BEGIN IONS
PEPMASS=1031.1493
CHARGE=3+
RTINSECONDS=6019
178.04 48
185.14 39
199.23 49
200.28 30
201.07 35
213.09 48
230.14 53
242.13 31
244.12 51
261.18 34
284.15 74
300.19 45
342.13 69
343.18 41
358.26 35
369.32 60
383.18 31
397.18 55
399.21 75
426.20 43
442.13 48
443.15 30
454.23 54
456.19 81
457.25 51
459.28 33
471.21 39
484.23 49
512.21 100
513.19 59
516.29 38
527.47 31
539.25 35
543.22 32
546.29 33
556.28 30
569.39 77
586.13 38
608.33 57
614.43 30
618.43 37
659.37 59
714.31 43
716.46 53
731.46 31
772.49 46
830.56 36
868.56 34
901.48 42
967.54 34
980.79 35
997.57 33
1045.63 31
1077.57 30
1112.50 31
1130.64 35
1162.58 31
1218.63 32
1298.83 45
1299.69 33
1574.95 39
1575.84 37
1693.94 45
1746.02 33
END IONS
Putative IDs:
  [+57.0215]-DPEGLFLQDNIVAEFSVDENGHMSATAK	15%
  DPEGLFLQDNIVAEFSVDENGH[+57.0215]MSATAK	5%
  DPEGLFLQD[+57.0215]NIVAEFSVDENGHMSATAK	5%
Positional isomers that this scan does not fully resolve.
Precursor neutral mass: 3090.426 Da
Explained peaks (first sequence): 456.19 is b4; 569.39 is b5; 399.21 is b3; 608.33 is y6; 716.46 is b6; 1693.94 is y16; 1746.02 is b15; 1045.63 is y10; 242.13 is a2

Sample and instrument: Peptides were produced with trypsin as the protease. Fragmented by HCD. The fragment scans are low resolution (about ±0.5 m/z).